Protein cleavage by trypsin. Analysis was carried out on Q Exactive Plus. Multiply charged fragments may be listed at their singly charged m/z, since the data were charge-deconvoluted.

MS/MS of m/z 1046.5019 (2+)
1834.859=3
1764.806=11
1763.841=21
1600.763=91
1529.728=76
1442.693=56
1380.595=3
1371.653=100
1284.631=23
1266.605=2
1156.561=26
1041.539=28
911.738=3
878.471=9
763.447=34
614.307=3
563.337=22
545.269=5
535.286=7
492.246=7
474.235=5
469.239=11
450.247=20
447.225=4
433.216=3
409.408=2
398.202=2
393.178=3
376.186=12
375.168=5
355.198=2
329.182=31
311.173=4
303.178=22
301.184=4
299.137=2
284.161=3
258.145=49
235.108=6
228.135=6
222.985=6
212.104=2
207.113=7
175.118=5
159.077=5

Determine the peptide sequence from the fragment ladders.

The precursor, m/z 1046.5019 with charge state 2+, has neutral mass 2090.989 Da.

Reading the y ions from the C-terminus, with water plus a proton (19.018) as the start:
y1 175.118: +156.100 = R
y 303.178: +128.060 = tentatively Q, or A + G, order unknown
y 450.247: +147.069 = F
y 563.337: +113.090 = L/I
y 763.447: +200.110 = tentatively L/I + S, or T + V, order unknown
y 878.471: +115.024 = D
y 1041.539: +163.068 = Y
y 1156.561: +115.022 = D
y 1284.631: +128.070 = Q
y 1371.653: +87.022 = S
y 1442.693: +71.040 = A
y 1529.728: +87.035 = S
y 1600.763: +71.035 = A
y 1763.841: +163.078 = Y
y 1834.859: +71.018 = A
Between the last y ion and the whole peptide (MH+): 257.14 = tentatively E + K, or R + T, order unknown

For the b series, read from the N-terminus and start from a proton (1.007):
b2 159.077: +158.070 = tentatively A + S, or G + T, order unknown
b3 258.145: +99.068 = V
b4 329.182: +71.037 = A
b5 492.246: +163.064 = Y

That gives {158.070}VAYASASQDYD{200.110}LF{128.060}R; these steps do not settle the rest. Leu and Ile weigh the same, so both are written L.

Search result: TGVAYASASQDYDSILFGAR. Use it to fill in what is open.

TG weighs 158.069, for the gap of 158.070.
SI weighs 200.116, for the gap of 200.110.
GA weighs 128.059, for the gap of 128.060.
Total: 2090.991 Da calculated, 2090.989 Da from the precursor.

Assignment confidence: confident, 99%
Peaks accounted for:
b2: 159.077
y1: 175.118
int. AY-28: 207.113
int. GVA: 228.135
int. AY: 235.108
b3: 258.145
y3: 303.178
b4-18: 311.173
b4: 329.182
int. AYAS: 393.178
y4-17: 433.216
y4: 450.247
b5-18: 474.235
b5: 492.246
b6-18: 545.269
y5: 563.337
y7: 763.447
y8: 878.471
y9: 1041.539
y10: 1156.561
y11-18: 1266.605
y11: 1284.631
y12: 1371.653
y13: 1442.693
y14: 1529.728
y15: 1600.763
y16: 1763.841
y17: 1834.859